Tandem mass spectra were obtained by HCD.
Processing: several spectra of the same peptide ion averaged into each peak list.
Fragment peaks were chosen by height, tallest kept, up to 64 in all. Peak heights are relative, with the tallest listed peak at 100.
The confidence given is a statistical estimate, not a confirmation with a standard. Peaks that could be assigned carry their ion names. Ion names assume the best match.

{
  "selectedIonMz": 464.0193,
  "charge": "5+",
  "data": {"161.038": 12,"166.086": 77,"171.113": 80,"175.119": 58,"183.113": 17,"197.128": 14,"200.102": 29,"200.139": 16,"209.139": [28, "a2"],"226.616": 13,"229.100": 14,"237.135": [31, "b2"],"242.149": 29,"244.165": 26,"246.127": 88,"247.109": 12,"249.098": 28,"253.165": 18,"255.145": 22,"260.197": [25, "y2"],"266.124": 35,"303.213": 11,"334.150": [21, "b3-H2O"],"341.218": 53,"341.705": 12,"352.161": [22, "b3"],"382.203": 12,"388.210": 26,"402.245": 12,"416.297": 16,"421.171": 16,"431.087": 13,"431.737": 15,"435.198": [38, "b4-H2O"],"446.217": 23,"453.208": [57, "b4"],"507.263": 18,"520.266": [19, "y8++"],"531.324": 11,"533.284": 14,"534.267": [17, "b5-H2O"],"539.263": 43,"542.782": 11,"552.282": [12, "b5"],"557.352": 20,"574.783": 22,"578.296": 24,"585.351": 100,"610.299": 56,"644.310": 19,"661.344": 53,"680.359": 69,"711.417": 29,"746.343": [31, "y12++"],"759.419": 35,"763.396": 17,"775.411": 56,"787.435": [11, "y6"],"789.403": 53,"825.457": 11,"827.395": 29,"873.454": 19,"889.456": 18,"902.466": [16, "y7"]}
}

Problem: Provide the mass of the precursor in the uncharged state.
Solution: Neutral mass = 5 × (m/z − 1.00728) = 2315.060 Da.

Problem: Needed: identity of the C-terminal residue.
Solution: Lysine, K.

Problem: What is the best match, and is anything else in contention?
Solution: HVDTVC(+57.02)ISSYDHDNQRELK
Confidence: 0.99

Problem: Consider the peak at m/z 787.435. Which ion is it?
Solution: m/z 787.435 is due to y6, that is, the last 6 residues (NQRELK), charge 1+.